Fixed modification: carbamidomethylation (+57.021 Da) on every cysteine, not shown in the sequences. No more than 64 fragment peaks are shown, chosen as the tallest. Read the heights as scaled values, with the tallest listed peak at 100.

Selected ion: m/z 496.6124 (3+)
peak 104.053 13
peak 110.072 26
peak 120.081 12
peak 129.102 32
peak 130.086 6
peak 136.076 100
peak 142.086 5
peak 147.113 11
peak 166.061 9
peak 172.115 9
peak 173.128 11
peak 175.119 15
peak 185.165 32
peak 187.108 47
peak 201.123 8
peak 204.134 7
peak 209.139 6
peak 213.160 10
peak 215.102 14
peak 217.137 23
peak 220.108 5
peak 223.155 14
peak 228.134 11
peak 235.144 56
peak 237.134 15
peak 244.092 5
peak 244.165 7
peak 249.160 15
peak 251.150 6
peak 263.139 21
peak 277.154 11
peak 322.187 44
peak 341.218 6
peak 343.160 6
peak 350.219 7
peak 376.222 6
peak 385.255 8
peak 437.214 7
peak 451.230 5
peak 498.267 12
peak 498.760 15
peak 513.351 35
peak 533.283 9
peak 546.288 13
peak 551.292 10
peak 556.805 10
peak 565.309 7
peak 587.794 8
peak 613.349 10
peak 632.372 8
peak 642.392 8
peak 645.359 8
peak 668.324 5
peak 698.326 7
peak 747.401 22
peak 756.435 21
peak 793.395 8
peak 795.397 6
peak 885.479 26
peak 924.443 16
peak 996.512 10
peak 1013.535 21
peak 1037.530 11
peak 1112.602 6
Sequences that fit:
#1 VYLVQENEPLRK (99%)
Error: +0.7 ppm; Share of listed intensity explained: 43%; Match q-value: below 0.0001; Source protein: Glyceronephosphate O-acyltransferase 2 (gnpat2, A0A8P4GG48); Protein's organism: Dicentrarchus labrax; Measured neutral mass: 1486.815 Da; Order not fixed by the main ion series: V1-Y2, P9-R11
Identified fragments: y1-H2O 129.102, y1-NH3 130.086, imm Y 136.076, y1 147.113, a2 235.144, b2 263.139, int LVQ 341.218, b3 376.222, y8-H2O^2+ 498.267, y8-NH3^2+ 498.760, y4 513.351, y9^2+ 556.805, y10^2+ 613.349, y5 642.392, y6 756.435, y7 885.479, y8-NH3 996.512, y8 1013.535, y9 1112.602
Likely interfering peptide: DVVHIETEKDFR, 3+, precursor 496.59. Ions: y1 175.119, b2 215.102, y2 322.187, y3 437.214, b4 451.230, y4 565.309, y6 795.397, y7 924.443, y8 1037.530

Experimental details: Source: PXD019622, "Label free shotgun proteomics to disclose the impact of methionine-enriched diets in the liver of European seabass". Organism: Dicentrarchus labrax. Recorded for this sample: material: liver; time: 85 days of feeding. The digesting enzyme was trypsin. Data acquired on Q Exactive.